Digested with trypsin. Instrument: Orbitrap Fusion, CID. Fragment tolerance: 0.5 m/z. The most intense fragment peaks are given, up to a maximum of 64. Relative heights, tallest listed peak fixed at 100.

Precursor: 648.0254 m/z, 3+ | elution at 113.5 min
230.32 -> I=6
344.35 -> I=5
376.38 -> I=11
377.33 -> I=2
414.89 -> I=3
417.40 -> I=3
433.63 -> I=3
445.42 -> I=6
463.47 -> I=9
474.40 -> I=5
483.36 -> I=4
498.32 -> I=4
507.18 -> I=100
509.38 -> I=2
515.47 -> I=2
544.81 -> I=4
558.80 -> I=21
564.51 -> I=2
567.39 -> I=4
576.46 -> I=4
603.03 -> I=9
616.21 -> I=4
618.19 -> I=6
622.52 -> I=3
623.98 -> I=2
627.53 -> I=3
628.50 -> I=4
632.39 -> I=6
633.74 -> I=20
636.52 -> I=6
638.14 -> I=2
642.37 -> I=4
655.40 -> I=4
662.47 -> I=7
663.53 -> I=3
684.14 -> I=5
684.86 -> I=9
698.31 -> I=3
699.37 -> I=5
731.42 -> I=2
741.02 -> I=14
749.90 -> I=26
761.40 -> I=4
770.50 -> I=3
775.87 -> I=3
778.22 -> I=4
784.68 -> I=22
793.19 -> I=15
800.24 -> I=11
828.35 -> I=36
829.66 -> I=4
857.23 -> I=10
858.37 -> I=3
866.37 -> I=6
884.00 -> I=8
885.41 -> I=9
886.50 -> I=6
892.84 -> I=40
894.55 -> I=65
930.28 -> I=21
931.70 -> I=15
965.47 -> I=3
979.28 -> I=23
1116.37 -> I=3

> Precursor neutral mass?
1941.054 Da, from (m/z − 1.00728) × 3.

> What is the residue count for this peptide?
The peptide has 12 residues.

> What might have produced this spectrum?
[+229.1629]-NTPLC[+57.0215]DSFVFRK[+229.1629]
Match probability: 99%

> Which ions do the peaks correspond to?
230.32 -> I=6 ?
344.35 -> I=5 b1
376.38 -> I=11 y1
377.33 -> I=2 y1 iso1
414.89 -> I=3 ?
417.40 -> I=3 a2
433.63 -> I=3 ?
445.42 -> I=6 b2
463.47 -> I=9 y5^2
474.40 -> I=5 ?
483.36 -> I=4 ?
498.32 -> I=4 ?
507.18 -> I=100 y6^2
509.38 -> I=2 b7^2
515.47 -> I=2 y2-NH3
544.81 -> I=4 ?
558.80 -> I=21 ?
564.51 -> I=2 y7^2
567.39 -> I=4 ?
576.46 -> I=4 ?
603.03 -> I=9 ?
616.21 -> I=4 ?
618.19 -> I=6 ?
622.52 -> I=3 ?
623.98 -> I=2 ?
627.53 -> I=3 ?
628.50 -> I=4 ?
632.39 -> I=6 b9^2
633.74 -> I=20 ?
636.52 -> I=6 ?
638.14 -> I=2 ?
642.37 -> I=4 ?
655.40 -> I=4 b4
662.47 -> I=7 y3-NH3
663.53 -> I=3 y3-NH3 iso1
684.14 -> I=5 ?
684.86 -> I=9 ?
698.31 -> I=3 ?
699.37 -> I=5 ?
731.42 -> I=2 ?
741.02 -> I=14 ?
749.90 -> I=26 y10^2
761.40 -> I=4 ?
770.50 -> I=3 ?
775.87 -> I=3 ?
778.22 -> I=4 ?
784.68 -> I=22 ?
793.19 -> I=15 ?
800.24 -> I=11 y11^2
828.35 -> I=36 ?
829.66 -> I=4 ?
857.23 -> I=10 ?
858.37 -> I=3 ?
866.37 -> I=6 ?
884.00 -> I=8 ?
885.41 -> I=9 ?
886.50 -> I=6 ?
892.84 -> I=40 ?
894.55 -> I=65 ?
930.28 -> I=21 ?
931.70 -> I=15 ?
965.47 -> I=3 ?
979.28 -> I=23 ?
1116.37 -> I=3 ?